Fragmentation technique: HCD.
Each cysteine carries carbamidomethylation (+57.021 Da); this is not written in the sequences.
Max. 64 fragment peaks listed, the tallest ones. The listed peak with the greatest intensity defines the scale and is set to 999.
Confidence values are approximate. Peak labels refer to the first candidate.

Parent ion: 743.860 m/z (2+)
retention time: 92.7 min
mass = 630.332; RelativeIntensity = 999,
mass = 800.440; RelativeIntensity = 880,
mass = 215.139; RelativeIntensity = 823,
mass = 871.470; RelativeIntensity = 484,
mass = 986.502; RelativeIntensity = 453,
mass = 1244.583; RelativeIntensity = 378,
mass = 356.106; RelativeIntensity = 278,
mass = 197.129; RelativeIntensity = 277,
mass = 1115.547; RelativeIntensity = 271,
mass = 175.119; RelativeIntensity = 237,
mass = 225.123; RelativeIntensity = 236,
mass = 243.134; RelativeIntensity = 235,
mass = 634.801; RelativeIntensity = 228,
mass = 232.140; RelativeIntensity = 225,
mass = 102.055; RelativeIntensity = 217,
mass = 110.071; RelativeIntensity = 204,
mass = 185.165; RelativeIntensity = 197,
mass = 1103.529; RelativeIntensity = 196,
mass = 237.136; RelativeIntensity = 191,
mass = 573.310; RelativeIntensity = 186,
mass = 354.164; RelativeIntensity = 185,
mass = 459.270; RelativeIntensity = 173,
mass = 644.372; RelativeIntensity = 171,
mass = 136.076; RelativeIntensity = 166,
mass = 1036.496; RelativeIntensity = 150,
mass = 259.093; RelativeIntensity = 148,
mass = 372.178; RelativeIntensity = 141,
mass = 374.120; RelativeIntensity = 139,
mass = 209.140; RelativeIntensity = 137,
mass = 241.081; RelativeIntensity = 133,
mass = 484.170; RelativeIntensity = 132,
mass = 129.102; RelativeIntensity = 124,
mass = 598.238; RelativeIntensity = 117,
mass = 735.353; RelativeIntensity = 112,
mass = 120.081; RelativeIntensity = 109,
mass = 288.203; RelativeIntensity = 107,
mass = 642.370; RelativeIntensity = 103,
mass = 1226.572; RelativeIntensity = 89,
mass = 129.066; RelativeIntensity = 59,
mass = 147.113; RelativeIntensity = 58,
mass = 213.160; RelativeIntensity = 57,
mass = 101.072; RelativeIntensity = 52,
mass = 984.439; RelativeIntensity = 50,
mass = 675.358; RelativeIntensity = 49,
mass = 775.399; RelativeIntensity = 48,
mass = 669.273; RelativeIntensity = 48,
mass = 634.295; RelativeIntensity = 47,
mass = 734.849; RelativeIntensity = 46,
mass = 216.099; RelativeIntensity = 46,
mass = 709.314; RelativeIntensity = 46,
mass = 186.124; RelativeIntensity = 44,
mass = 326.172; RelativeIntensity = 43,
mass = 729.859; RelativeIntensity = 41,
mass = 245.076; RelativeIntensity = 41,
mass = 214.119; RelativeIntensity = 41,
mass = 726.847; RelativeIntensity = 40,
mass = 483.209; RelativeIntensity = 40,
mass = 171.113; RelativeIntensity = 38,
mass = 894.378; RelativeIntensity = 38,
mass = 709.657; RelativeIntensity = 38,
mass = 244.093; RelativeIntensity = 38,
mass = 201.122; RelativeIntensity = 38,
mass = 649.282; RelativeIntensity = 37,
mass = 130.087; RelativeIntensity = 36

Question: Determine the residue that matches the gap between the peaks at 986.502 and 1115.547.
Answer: The two peaks differ by 129.045; this matches glutamate (E), residue mass 129.043.

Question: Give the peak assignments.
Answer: 101.072 int(AG-28) | 102.055 a1 | 129.066 int(AG) | 171.113 int(GL) | 175.119 y1 | 215.139 a2 | 225.123 b2-18 | 232.140 y2 | 241.081 int(EE-18) | 243.134 b2 | 244.093 int(DAG) | 245.076 int(ED) | 259.093 int(EE) | 354.164 b3-18 | 356.106 int(EED-18) | 372.178 b3 | 374.120 int(EED) | 459.270 y5 | 483.209 b4-18 | 573.310 y6 | 598.238 b5-18 | 630.332 y7 | 669.273 b6-18 | 734.849 p-18(2+) | 735.353 p-17(2+) | 800.440 y9 | 871.470 y10 | 986.502 y11 | 1115.547 y12 | 1226.572 y13-18 | 1244.583 y13

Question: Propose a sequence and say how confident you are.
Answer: {"EIEEDAGLGNGGLGR": "99%"}

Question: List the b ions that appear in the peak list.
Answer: b2 and b3.

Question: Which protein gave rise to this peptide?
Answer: Glycogen phosphorylase, brain form (PYGB, P11216), residues 125 to 139 (not unique: other genes encoding it, 2).

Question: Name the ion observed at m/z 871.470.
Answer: m/z 871.470 = y10; the last 10 residues (AGLGNGGLGR), charge 1+.